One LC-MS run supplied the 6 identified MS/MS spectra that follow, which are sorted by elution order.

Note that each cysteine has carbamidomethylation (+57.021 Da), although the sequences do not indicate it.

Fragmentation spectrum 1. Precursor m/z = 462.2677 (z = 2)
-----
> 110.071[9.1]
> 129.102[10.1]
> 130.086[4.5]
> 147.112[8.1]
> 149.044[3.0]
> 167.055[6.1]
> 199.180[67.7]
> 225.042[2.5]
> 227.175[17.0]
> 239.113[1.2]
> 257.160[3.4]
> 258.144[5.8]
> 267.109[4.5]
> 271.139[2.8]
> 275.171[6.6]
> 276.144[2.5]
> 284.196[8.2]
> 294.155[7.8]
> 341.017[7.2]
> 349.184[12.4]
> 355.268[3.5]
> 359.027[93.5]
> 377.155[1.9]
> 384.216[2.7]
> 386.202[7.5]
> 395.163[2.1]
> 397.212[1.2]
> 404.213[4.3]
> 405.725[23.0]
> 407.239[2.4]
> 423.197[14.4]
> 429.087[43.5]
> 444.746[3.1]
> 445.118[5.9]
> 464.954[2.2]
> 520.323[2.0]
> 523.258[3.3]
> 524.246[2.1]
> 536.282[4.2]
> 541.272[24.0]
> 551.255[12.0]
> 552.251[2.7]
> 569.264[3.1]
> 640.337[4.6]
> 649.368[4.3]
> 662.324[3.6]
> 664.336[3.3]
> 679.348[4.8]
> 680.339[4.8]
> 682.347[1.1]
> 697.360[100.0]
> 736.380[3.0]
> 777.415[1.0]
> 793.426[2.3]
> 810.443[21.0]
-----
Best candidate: LLGVHEQK
Estimated confidence: 99%
Other candidates: none in contention
Identified fragments: 110.071 -> Imm-H, 129.102 -> y1-H2O, 130.086 -> y1-NH3, 147.112 -> y1, 199.180 -> a2, 227.175 -> b2, 239.113 -> int. HE-CO, 257.160 -> y2-H2O, 258.144 -> y2-NH3, 267.109 -> int. HE, 271.139 -> y4++, 275.171 -> y2, 284.196 -> b3, 294.155 -> int. GVH, 349.184 -> y6++, 377.155 -> int. HEQ-H2O, 386.202 -> y3-H2O, 395.163 -> int. HEQ, 397.212 -> y7-NH3++, 404.213 -> y3, 405.725 -> y7++, 407.239 -> int. LGVH, 423.197 -> int. GVHE, 520.323 -> b5, 523.258 -> y4-H2O, 524.246 -> y4-NH3, 541.272 -> y4, 640.337 -> y5, 649.368 -> b6, 679.348 -> y6-H2O, 680.339 -> y6-NH3, 697.360 -> y6, 777.415 -> b7, 810.443 -> y7

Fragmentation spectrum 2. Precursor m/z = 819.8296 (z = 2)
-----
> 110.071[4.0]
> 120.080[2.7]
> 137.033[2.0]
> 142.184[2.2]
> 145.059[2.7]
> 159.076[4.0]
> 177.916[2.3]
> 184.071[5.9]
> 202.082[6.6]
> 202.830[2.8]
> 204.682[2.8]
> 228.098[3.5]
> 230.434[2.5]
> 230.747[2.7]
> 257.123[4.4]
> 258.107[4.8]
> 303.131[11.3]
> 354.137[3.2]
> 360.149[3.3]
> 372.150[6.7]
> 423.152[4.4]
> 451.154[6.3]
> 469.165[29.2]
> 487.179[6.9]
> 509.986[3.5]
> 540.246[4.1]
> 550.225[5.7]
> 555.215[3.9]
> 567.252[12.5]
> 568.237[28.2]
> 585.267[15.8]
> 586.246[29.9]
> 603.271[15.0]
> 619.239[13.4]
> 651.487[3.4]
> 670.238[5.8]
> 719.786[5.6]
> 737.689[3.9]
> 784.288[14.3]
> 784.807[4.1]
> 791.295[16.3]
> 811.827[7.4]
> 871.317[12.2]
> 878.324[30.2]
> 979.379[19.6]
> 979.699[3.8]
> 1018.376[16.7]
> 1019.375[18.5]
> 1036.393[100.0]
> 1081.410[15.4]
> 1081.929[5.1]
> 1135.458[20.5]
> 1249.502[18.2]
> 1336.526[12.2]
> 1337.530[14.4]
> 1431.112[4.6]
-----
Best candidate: GSGTSNVGTSGDHDNSF
Estimated confidence: 99%
Other candidates: none in contention
Identified fragments: 110.071 -> Imm-H, 120.080 -> Imm-F, 145.059 -> b2, 159.076 -> int. GT, 184.071 -> b3-H2O, 202.082 -> b3, 303.131 -> b4, 360.149 -> int. GTSN, 372.150 -> b5-H2O, 487.179 -> b6-NH3, 568.237 -> y11++, 585.267 -> b7-H2O, 586.246 -> b7-NH3, 603.271 -> b7, 619.239 -> y5, 791.295 -> y7, 878.324 -> y8, 979.379 -> y9, 1018.376 -> y10-H2O, 1019.375 -> y10-NH3, 1036.393 -> y10, 1135.458 -> y11, 1249.502 -> y12, 1336.526 -> y13, 1337.530 -> y13 13C

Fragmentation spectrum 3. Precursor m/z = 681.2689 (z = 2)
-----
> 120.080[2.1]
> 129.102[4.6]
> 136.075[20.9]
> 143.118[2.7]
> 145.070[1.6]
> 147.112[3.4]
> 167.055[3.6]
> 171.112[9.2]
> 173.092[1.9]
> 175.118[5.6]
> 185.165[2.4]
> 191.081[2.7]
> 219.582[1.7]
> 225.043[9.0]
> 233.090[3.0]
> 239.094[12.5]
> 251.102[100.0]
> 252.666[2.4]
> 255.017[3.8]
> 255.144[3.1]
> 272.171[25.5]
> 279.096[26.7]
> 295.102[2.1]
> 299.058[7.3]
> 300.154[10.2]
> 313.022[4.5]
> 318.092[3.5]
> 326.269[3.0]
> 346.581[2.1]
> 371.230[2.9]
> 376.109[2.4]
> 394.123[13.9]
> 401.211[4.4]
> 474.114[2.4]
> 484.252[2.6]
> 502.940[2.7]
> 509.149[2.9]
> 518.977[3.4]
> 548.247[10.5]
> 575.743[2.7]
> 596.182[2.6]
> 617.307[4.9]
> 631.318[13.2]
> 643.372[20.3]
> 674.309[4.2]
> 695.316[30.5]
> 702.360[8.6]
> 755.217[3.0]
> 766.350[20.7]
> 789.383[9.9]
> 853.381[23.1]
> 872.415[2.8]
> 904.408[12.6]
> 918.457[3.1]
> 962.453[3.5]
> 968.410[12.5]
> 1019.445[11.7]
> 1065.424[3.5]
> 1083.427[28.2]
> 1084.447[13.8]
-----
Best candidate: DYDDSAFM[+15.9949]EPR
Estimated confidence: 99%
Other candidates: none in contention
Identified fragments: 120.080 -> Imm-F, 136.075 -> Imm-Y, 175.118 -> y1, 251.102 -> a2, 255.144 -> y2-NH3, 272.171 -> y2, 279.096 -> b2, 318.092 -> int. DDS, 376.109 -> b3-H2O, 394.123 -> b3, 401.211 -> y3, 484.252 -> y4-CH4SO, 509.149 -> b4, 548.247 -> y4, 596.182 -> b5, 631.318 -> y5-CH4SO, 695.316 -> y5, 766.350 -> y6, 789.383 -> y7-CH4SO, 853.381 -> y7, 904.408 -> y8-CH4SO, 968.410 -> y8, 1019.445 -> y9-CH4SO, 1065.424 -> y9-H2O, 1083.427 -> y9

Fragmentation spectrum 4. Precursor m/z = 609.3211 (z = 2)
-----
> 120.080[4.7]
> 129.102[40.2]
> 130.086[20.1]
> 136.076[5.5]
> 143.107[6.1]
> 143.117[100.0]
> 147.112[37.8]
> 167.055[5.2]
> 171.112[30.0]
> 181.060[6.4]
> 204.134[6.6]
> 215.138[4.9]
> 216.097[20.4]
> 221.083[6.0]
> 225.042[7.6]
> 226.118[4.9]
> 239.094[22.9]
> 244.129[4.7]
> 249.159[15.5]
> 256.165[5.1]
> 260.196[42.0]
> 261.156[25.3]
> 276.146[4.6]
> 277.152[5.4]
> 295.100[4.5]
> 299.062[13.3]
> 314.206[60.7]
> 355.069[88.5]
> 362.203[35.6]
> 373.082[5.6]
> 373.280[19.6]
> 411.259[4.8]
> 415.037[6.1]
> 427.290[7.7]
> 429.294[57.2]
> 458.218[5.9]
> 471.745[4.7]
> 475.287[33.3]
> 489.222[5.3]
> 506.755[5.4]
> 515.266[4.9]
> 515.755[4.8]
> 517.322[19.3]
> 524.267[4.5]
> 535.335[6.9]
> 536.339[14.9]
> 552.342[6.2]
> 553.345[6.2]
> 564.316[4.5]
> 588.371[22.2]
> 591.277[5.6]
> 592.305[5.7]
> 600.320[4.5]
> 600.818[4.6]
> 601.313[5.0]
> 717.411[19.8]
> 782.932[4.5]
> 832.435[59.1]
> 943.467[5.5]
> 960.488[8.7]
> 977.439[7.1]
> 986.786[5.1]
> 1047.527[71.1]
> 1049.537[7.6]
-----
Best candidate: GISQDEILTNK
Estimated confidence: 99%
Other candidates: none in contention
Identified fragments: 129.102 -> y1-H2O, 130.086 -> y1-NH3, 143.117 -> a2, 147.112 -> y1, 171.112 -> b2, 215.138 -> int. LT, 216.097 -> int. SQ, 244.129 -> y2-NH3, 261.156 -> y2, 362.203 -> y3, 471.745 -> y8-H2O++, 475.287 -> y4, 515.266 -> y9-H2O++, 515.755 -> y9-NH3++, 524.267 -> y9++, 588.371 -> y5, 600.320 -> p-H2O++, 600.818 -> p-H2O++ 13C, 717.411 -> y6, 832.435 -> y7, 943.467 -> y8-NH3, 960.488 -> y8, 1047.527 -> y9

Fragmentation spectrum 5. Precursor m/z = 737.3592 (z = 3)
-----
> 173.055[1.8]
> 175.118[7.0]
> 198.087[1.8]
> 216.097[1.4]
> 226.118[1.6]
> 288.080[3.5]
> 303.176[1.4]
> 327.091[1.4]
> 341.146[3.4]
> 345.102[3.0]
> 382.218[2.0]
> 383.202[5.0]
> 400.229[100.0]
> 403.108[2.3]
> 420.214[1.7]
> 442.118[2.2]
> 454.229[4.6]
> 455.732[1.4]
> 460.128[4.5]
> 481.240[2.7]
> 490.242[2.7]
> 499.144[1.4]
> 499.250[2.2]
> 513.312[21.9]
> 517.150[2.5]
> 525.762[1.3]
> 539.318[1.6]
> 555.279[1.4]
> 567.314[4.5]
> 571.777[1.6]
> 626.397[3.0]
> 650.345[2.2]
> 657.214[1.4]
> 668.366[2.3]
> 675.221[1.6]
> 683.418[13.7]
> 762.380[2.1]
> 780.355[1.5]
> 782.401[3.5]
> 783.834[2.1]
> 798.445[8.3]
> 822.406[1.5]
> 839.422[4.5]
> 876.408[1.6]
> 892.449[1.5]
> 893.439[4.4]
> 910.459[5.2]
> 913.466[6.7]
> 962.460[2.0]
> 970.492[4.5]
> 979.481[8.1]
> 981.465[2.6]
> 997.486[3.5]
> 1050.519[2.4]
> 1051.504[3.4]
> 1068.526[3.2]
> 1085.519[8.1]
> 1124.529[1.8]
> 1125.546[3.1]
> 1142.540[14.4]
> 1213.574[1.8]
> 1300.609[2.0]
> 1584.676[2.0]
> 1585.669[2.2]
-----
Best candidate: LPENLTNGASAGN[+0.9840]GDDGLIPQR
Estimated confidence: 99%
Other candidates: none in contention
Identified fragments: 173.055 -> int. GN[+0.9840], 175.118 -> y1, 198.087 -> int. TN-H2O, 216.097 -> int. TN, 226.118 -> int. PQ, 288.080 -> int. N[+0.9840]GD, 303.176 -> y2, 341.146 -> int. PEN, 345.102 -> int. GN[+0.9840]GD, 382.218 -> y3-H2O, 383.202 -> y3-NH3, 400.229 -> y3, 403.108 -> int. N[+0.9840]GDD, 454.229 -> b4, 513.312 -> y4, 539.318 -> a5, 555.279 -> int. PENLT, 567.314 -> b5, 571.777 -> y11++, 626.397 -> y5, 650.345 -> b6-H2O, 668.366 -> b6, 683.418 -> y6, 782.401 -> b7, 798.445 -> y7, 839.422 -> b8, 892.449 -> b9-H2O, 893.439 -> b9-NH3, 910.459 -> b9, 913.466 -> y8, 970.492 -> y9, 979.481 -> b10-H2O, 997.486 -> b10, 1050.519 -> b11-H2O, 1051.504 -> b11-NH3, 1068.526 -> b11, 1085.519 -> y10, 1124.529 -> y11-H2O, 1125.546 -> b12, 1142.540 -> y11, 1213.574 -> y12, 1300.609 -> y13, 1584.676 -> b17, 1585.669 -> b17 13C

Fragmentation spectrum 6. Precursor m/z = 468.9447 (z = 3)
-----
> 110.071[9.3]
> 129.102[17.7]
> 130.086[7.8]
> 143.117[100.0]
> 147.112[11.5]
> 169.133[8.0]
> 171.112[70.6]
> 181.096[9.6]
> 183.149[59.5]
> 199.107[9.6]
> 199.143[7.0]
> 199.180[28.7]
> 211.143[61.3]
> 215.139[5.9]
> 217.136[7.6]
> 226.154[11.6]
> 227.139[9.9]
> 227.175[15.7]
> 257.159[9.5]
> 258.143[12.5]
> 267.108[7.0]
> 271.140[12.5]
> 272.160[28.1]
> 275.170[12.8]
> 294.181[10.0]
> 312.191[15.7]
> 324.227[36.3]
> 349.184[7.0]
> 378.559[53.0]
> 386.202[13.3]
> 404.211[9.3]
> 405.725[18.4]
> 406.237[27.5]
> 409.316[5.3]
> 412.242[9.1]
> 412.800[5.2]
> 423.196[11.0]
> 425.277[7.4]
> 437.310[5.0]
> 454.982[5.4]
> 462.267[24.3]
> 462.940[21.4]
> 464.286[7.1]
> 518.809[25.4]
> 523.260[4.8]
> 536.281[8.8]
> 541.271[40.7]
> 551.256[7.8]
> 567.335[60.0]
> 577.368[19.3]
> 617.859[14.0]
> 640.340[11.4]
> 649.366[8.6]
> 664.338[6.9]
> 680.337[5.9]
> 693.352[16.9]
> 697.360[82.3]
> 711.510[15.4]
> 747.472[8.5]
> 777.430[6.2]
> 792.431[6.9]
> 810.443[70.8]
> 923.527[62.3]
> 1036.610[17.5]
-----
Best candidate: GLTPLLLGVHEQK
Estimated confidence: 99%
Other candidates: none in contention
Identified fragments: 110.071 -> Imm-H, 129.102 -> y1-H2O, 130.086 -> y1-NH3, 143.117 -> a2, 147.112 -> y1, 171.112 -> b2, 181.096 -> int. TP-H2O, 183.149 -> int. PL-CO, 199.107 -> int. TP, 199.180 -> int. LL-CO, 211.143 -> int. PL, 215.139 -> int. LT, 227.175 -> int. LL, 257.159 -> y2-H2O, 258.143 -> y2-NH3, 267.108 -> int. HE, 271.140 -> y4++, 272.160 -> b3, 275.170 -> y2, 294.181 -> int. LTP-H2O, 312.191 -> int. LTP, 324.227 -> int. PLL, 349.184 -> y6++, 378.559 -> y10+++, 386.202 -> y3-H2O, 404.211 -> y3, 405.725 -> y7++, 412.242 -> y11+++, 423.196 -> int. GVHE, 425.277 -> int. LTPL, 437.310 -> int. PLLL, 462.267 -> y8++, 462.940 -> p-H2O+++, 464.286 -> b5-H2O, 518.809 -> y9++, 523.260 -> y4-H2O, 541.271 -> y4, 567.335 -> y10++, 577.368 -> b6-H2O, 617.859 -> y11++, 640.340 -> y5, 680.337 -> y6-NH3, 697.360 -> y6, 747.472 -> b8-H2O, 792.431 -> y7-H2O, 810.443 -> y7, 923.527 -> y8, 1036.610 -> y9

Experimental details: Origin (species): Homo sapiens. Tandem mass spectra were obtained by HCD.